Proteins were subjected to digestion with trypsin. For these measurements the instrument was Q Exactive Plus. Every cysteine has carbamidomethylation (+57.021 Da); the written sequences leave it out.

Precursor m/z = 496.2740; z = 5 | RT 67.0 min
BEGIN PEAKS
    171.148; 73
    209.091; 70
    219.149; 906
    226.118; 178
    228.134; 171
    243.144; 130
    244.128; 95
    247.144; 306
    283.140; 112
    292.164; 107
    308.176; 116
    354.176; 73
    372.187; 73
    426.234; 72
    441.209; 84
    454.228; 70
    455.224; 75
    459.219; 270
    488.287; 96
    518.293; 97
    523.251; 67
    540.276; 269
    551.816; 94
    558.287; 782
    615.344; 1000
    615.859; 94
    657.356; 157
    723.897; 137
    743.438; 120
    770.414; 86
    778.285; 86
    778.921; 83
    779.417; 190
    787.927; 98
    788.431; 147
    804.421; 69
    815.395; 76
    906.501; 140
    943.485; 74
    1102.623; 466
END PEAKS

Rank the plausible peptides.
#1 NKESVVFVQTDKPVYKPGQSVK (prob. 0.99)

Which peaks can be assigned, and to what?
mz,ion
219.149,int. VF-CO
226.118,b2-NH3
228.134,int. VQ
243.144,b2
244.128,int. DK
247.144,int. VF
283.140,int. PGQ
292.164,int. YK
308.176,y6^2+
354.176,b3-H2O
372.187,b3
441.209,b4-H2O
459.219,b4
488.287,int. KPVY
518.293,y5
540.276,b5-H2O
551.816,y10^2+
558.287,b5
615.344,y6
615.859,y11^2+
657.356,b6
723.897,y13^2+
743.438,y7
778.921,y14-H2O^2+
779.417,y14-NH3^2+
787.927,y14^2+
788.431,y21^3+
804.421,b7
906.501,y8
1102.623,y10

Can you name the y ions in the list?
y5, y6, y7, y8, y10, y11, y13, y14 and y21.